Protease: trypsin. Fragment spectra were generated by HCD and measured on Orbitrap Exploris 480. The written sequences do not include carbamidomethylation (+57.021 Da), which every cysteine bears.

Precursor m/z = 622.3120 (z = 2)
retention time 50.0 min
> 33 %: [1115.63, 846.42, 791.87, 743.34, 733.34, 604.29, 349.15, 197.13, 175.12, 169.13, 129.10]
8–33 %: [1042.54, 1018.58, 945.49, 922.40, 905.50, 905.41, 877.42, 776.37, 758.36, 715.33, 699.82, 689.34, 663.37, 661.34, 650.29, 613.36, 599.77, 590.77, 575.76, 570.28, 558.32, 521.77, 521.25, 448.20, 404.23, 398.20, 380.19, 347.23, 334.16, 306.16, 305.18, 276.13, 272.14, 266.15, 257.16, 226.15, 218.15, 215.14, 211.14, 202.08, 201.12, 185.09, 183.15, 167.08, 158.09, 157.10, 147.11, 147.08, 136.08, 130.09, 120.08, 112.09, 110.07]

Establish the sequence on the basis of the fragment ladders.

Neutral precursor mass: 1242.609 Da, from m/z 622.3120 at charge 2+.

From a start of water plus a proton (19.018), the y ions read from the C-terminal end:
y1 147.11: +128.09 = K
y2 218.15: +71.04 = A
y4 448.20: +230.05 = perhaps D + D
y(n) 604.29: +156.09 = a gap (could be R, or G + V, in either order)
y(n) 733.34: +129.05 = E
y(n) 846.42: +113.08 = L/I
y(n) 945.49: +99.07 = V
y(n) 1042.54: +97.05 = P
From the end of the y ladder to the whole peptide (MH+): 201.08 = a gap (could be N + S, in either order)

b ladder as read from the N-terminus, with a proton (1.007) as the base:
b(n) 202.08: +201.07 = a gap (could be N + S, in either order)
b(n) 398.20: +196.12 = a gap (could be P + V, in either order)

Together the steps give [201.07]PVLE[156.09][230.05]AK, with each open stretch written as its mass. I and L are not distinguished.

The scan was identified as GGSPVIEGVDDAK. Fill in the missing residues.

201.07 Da is GGS, whose residues add up to 201.075.
156.09 Da is GV, whose residues add up to 156.090.
230.05 Da is DD, whose residues add up to 230.054.
Calculated mass 1242.609 Da; observed 1242.609 Da.

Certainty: secure
Ions assigned:
  846.42 y8
  129.10 y1-H2O
  733.34 y7
  604.29 y6
  202.08 b3
  147.11 y1
  945.49 y9
  218.15 y2
  521.77 y10++
  130.09 y1-NH3
  1042.54 y10
  715.33 y7-H2O
  201.12 y2-NH3
  448.20 y4
  380.19 b5-H2O
  398.20 b5